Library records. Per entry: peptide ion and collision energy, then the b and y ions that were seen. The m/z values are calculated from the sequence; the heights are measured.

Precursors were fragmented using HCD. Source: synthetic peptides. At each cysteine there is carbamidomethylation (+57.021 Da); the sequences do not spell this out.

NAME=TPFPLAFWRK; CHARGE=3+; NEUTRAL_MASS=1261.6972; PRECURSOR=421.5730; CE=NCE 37
mz           height       Annotation
147.1128     3            y1
199.1077     13           b2
303.2139     11           y2
318.6844     10           y4(2+)
346.1761     13           b3
354.2030     5            y5(2+)
410.7451     8            y6(2+)
443.2289     9            b4
459.2714     32           y7(2+)
489.2932     46           y3
532.8057     4            y8(2+)
556.3130     3            b5
636.3616     54           y4
707.3987     100          y5
820.4828     51           y6
917.5356     32           y7
1064.6040    2            y8

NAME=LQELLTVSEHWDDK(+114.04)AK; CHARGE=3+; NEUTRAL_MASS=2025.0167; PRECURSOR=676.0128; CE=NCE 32
mz           height       Annotation
147.1128     35           y1
218.1499     21           y2
242.1499     100          b2
371.1925     65           b3
460.2878     37           y3
484.2766     19           b4
507.2436     29           y7(2+)
575.3148     34           y4
615.2809     40           y9(2+)
664.8151     27           y10(2+)
690.3417     41           y5
715.3389     98           y11(2+)
771.8810     71           y12(2+)
828.4230     41           y13(2+)
876.4210     69           y6
892.9443     71           y14(2+)
956.9736     9            y15(2+)
1013.4799    51           y7
1142.5225    17           y8
1229.5546    79           y9
1328.6229    26           y10
1429.6707    28           y11

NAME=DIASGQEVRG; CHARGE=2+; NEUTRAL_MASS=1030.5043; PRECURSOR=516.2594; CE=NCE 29
mz           height       Annotation
229.1183     56           b2
232.1404     6            y2
300.1554     20           b3
323.1694     2            y6(2+)
331.2088     7            y3
366.6854     5            y7(2+)
387.1874     5            b4
402.2039     13           y8(2+)
460.2514     9            y4
588.3100     7            y5
645.3315     34           y6
732.3635     63           y7
803.4006     100          y8

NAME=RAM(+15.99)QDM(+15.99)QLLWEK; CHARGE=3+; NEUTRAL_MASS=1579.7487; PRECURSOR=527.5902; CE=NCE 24
mz           height       Annotation
147.1128     22           y1
228.1455     3            b2
276.1554     25           y2
288.1630     3            y4(2+)
309.6368     31           b5(2+)
344.7050     3            y5(2+)
375.1809     20           b3
383.1545     48           b6(2+)
408.7343     3            y6(2+)
447.1838     42           b7(2+)
462.2347     53           y3
482.2520     13           y7(2+)
503.2395     20           b4
503.7259     30           b8(2+)
560.2679     7            b9(2+)
575.3188     100          y4
618.2664     50           b5
653.3076     10           b10(2+)
677.3125     2            y10(2+)
688.4028     64           y5
765.3018     28           b6
816.4614     44           y6
893.3604     35           b7
963.4968     9            y7
1006.4445    10           b8
1078.5238    5            y8
1119.5286    9            b9

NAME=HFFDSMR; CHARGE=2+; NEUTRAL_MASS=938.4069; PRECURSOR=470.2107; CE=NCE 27
mz           height       Annotation
175.1190     10           y1
285.1346     57           b2
393.1915     33           y3
432.2030     3            b3
508.2184     12           y4
547.2300     7            b4
634.2620     2            b5
655.2868     100          y5
765.3025     1            b6
802.3552     95           y6

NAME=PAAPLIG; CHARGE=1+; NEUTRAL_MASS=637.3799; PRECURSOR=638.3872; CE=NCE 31
mz           height       Annotation
169.0972     46           b2
189.1234     9            y2
240.1343     54           b3
302.2074     12           y3
337.1870     20           b4
399.2602     100          y4
450.2711     64           b5
470.2973     46           y5
563.3552     33           b6

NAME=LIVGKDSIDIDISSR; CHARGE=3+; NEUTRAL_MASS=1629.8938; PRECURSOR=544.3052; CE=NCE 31
mz           height       Annotation
175.1190     8            y1
227.1754     42           b2
231.6372     1            y4(2+)
262.1510     5            y2
326.2438     2            b3
349.1830     31           y3
462.2671     42           y4
577.2940     67           y5
624.8251     18           y11(2+)
653.3359     39           y12(2+)
690.3781     30           y6
702.8701     100          y13(2+)
713.4192     9            b7
759.4121     11           y14(2+)
805.4050     50           y7
826.5033     2            b8
918.4891     10           y8
941.5302     26           b9
1005.5211    20           y9
1120.5481    29           y10
1169.6412    6            b11
1305.6644    2            y12

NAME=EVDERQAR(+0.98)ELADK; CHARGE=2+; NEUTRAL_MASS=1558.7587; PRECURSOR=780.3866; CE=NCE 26
mz           height       Annotation
147.1128     29           y1
229.1183     2            b2
262.1397     39           y2
333.1768     29           y3
446.2609     29           y4
473.1878     2            b4
544.2964     12           y9(2+)
557.7598     13           b9(2+)
575.3035     37           y5
608.8177     100          y10(2+)
614.3018     3            b10(2+)
629.2889     5            b5
649.8204     6            b11(2+)
666.3311     8            y11(2+)
707.3339     7            b12(2+)
715.8654     16           y12(2+)
732.3887     3            y6
757.3475     2            b6
828.3846     9            b7
931.4843     2            y8
985.4697     12           b8
1114.5123    19           b9
1227.5964    14           b10
1298.6335    18           b11
1413.6605    24           b12